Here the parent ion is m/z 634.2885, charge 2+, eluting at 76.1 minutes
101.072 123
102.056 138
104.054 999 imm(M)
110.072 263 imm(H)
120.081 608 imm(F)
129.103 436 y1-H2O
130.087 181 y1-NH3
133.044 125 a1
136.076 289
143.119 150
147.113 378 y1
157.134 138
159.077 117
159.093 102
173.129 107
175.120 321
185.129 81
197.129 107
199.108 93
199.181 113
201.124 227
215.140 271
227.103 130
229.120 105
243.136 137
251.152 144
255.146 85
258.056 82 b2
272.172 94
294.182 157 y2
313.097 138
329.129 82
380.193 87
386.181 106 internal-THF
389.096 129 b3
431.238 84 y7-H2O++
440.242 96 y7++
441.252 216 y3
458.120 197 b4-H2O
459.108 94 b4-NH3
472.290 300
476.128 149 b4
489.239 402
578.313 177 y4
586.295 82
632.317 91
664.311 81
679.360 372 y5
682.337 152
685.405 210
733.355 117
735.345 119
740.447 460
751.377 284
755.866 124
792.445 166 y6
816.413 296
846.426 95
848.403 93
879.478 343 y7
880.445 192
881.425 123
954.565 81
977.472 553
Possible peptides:
1. C[Carbamidomethyl]N[Ammonia-loss]MSLTHFFK [70%]

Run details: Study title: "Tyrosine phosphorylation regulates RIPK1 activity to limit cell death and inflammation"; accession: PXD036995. Species: Homo sapiens. The study asks how tyrosine phosphorylation of RIPK1 regulates TNF-induced cell death and inflammation. For the proteomics part, Flag-tagged human RIPK1 was overexpressed in HEK293T cells and immunoprecipitated to identify associated proteins, including candidate kinases, by LC-MS/MS of excised gel bands. Conditions of this sample: strain: HEK293T; material: cells; genotype: overexpression of Flag-tagged human RIPK1; treatment: anti-Flag pull-down of Flag-RIPK1; extract: anti-Flag immunoprecipitate, in-gel tryptic digest. Enzyme: trypsin. Instrument and fragmentation method: Orbitrap Fusion, HCD.